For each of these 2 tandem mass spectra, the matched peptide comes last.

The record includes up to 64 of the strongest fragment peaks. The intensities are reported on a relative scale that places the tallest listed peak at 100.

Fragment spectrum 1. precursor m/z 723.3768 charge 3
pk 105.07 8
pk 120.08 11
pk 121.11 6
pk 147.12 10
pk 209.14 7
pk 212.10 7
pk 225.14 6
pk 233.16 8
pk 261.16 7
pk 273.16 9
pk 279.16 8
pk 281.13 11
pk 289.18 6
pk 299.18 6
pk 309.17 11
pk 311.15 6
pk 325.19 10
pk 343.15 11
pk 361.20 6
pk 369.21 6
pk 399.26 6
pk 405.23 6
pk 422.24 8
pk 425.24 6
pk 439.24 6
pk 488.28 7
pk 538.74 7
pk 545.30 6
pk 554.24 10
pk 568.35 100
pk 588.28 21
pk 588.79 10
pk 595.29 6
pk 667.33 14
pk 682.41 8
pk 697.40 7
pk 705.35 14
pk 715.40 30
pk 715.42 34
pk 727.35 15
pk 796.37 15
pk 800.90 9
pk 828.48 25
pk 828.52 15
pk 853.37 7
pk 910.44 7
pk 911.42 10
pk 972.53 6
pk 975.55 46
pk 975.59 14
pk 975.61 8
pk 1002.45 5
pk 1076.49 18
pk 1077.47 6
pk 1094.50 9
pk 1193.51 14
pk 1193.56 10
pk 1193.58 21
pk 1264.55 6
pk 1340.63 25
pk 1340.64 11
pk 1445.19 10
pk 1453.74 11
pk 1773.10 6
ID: C[+71.0371]PAPNLEGGPSVFIFPPNIK
Confidence: 90%
Peak identities:
pk 105.07 8 (?)
pk 120.08 11 (imm(F))
pk 121.11 6 (?)
pk 147.12 10 (y(1))
pk 209.14 7 (?)
pk 212.10 7 (int(PN))
pk 225.14 6 (?)
pk 233.16 8 (?)
pk 261.16 7 (int(FI))
pk 273.16 9 (?)
pk 279.16 8 (?)
pk 281.13 11 (?)
pk 289.18 6 (?)
pk 299.18 6 (?)
pk 309.17 11 (?)
pk 311.15 6 (?)
pk 325.19 10 (int(PNL))
pk 343.15 11 (b(3))
pk 361.20 6 (?)
pk 369.21 6 (?)
pk 399.26 6 (?)
pk 405.23 6 (?)
pk 422.24 8 (?)
pk 425.24 6 (?)
pk 439.24 6 (?)
pk 488.28 7 (y(8)++)
pk 538.74 7 (?)
pk 545.30 6 (?)
pk 554.24 10 (b(5))
pk 568.35 100 (y(5))
pk 588.28 21 (?)
pk 588.79 10 (?)
pk 595.29 6 (?)
pk 667.33 14 (b(6))
pk 682.41 8 (?)
pk 697.40 7 (?)
pk 705.35 14 (?)
pk 715.40 30 (?)
pk 715.42 34 (y(6))
pk 727.35 15 (?)
pk 796.37 15 (b(7))
pk 800.90 9 (?)
pk 828.48 25 (y(7))
pk 828.52 15 (?)
pk 853.37 7 (?)
pk 910.44 7 (?)
pk 911.42 10 (?)
pk 972.53 6 (?)
pk 975.55 46 (y(8))
pk 975.59 14 (?)
pk 975.61 8 (?)
pk 1002.45 5 (?)
pk 1076.49 18 (b(11)-H2O)
pk 1077.47 6 (b(11)-NH3)
pk 1094.50 9 (b(11))
pk 1193.51 14 (?)
pk 1193.56 10 (b(12))
pk 1193.58 21 (?)
pk 1264.55 6 (?)
pk 1340.63 25 (b(13))
pk 1340.64 11 (?)
pk 1445.19 10 (?)
pk 1453.74 11 (b(14))
pk 1773.10 6 (?)

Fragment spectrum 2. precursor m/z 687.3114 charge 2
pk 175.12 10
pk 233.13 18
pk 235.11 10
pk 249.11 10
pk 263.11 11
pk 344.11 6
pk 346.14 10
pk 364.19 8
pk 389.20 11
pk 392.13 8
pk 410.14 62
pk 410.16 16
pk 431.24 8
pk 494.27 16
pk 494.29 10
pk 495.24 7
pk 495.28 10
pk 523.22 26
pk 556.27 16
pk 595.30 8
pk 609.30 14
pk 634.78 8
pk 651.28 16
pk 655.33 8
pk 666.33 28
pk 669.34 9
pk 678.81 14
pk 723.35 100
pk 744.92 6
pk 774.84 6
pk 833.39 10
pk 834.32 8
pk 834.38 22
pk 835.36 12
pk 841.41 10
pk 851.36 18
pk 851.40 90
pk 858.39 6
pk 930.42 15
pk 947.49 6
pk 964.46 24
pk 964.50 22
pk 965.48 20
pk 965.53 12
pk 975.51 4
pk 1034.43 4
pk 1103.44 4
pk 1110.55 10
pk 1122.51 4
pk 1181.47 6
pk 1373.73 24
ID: DFM[Oxidation]IQGGDFTAR
Confidence: 99%
Modified residues: oxidation on M3
Molecular formula: C59H88N16O20S
Protein: Peptidyl-prolyl cis-trans isomerase C (Ppic, P30412)
Peak identities:
pk 175.12 10 (y(1))
pk 233.13 18 (?)
pk 235.11 10 (?)
pk 249.11 10 (?)
pk 263.11 11 (b(2))
pk 344.11 6 (?)
pk 346.14 10 (b(3)-CH4SO)
pk 364.19 8 (?)
pk 389.20 11 (?)
pk 392.13 8 (b(3)-H2O)
pk 410.14 62 (b(3))
pk 410.16 16 (?)
pk 431.24 8 (?)
pk 494.27 16 (y(4))
pk 494.29 10 (?)
pk 495.24 7 (?)
pk 495.28 10 (?)
pk 523.22 26 (b(4))
pk 556.27 16 (y(10)++)
pk 595.30 8 (?)
pk 609.30 14 (y(5))
pk 634.78 8 (?)
pk 651.28 16 (b(5))
pk 655.33 8 (?)
pk 666.33 28 (y(6))
pk 669.34 9 (?)
pk 678.81 14 (?)
pk 723.35 100 (y(7))
pk 744.92 6 (?)
pk 774.84 6 (?)
pk 833.39 10 (y(8)-H2O)
pk 834.32 8 (?)
pk 834.38 22 (y(8)-NH3)
pk 835.36 12 (?)
pk 841.41 10 (?)
pk 851.36 18 (?)
pk 851.40 90 (y(8))
pk 858.39 6 (?)
pk 930.42 15 (?)
pk 947.49 6 (?)
pk 964.46 24 (?)
pk 964.50 22 (?)
pk 965.48 20 (?)
pk 965.53 12 (?)
pk 975.51 4 (?)
pk 1034.43 4 (?)
pk 1103.44 4 (?)
pk 1110.55 10 (?)
pk 1122.51 4 (?)
pk 1181.47 6 (?)
pk 1373.73 24 (?)

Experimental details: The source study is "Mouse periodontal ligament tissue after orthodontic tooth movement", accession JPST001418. Source organism: Mus musculus. PFA-fixed, EDTA-decalcified cryosections, laser microdissection; SDS extraction, in-gel trypsin digestion; nanoLC C18 40-min gradient on TripleTOF 5600+, data-dependent acquisition, triplicate injections; Mascot search, spectral counting. The sample: strain: C57BL/6J; material: periodontal ligament, mesial side (compression); treatment: none (contralateral control molar); time: 14 days. The peptides come from proteins digested with trypsin. MS/MS acquired on TripleTOF 5600.